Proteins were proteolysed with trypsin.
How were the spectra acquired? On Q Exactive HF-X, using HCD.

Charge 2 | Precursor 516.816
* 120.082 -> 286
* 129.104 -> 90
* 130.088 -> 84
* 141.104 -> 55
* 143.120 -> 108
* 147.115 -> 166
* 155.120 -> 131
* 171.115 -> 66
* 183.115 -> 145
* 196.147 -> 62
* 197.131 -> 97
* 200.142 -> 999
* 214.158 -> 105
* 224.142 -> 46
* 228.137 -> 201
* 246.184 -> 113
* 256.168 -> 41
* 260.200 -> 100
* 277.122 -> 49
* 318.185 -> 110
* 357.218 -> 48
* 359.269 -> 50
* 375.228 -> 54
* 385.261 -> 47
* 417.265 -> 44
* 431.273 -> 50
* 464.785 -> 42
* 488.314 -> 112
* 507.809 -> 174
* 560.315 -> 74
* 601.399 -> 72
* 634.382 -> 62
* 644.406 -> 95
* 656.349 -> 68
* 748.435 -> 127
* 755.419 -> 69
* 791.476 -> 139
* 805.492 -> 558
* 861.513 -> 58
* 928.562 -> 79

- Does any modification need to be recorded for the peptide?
  No modifications to list.

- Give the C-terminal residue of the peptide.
  K, lysine.

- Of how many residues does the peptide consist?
  It has 9 residues.

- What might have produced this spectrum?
  NIGFILEVK
Match confidence: almost certain
Alternative assignments: none

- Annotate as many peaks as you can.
  120.082 = F immonium; 129.104 = y1-H2O; 130.088 = y1-NH3; 143.120 = internal-IG-CO; 147.115 = y1; 171.115 = internal-IG; 200.142 = a2; 228.137 = b2; 246.184 = y2; 318.185 = internal-IGF; 357.218 = y3-H2O; 375.228 = y3; 431.273 = internal-IGFI; 488.314 = y4; 507.809 = prec-H2O++; 601.399 = y5; 805.492 = y7

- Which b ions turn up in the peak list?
  b2.

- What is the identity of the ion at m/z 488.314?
  The annotation at m/z 488.314 is y4, which stands for the last 4 residues (LEVK), charge 1+.

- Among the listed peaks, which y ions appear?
  y1, y2, y3, y4, y5 and y7.

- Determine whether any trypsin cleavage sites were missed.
  Missed sites: 0.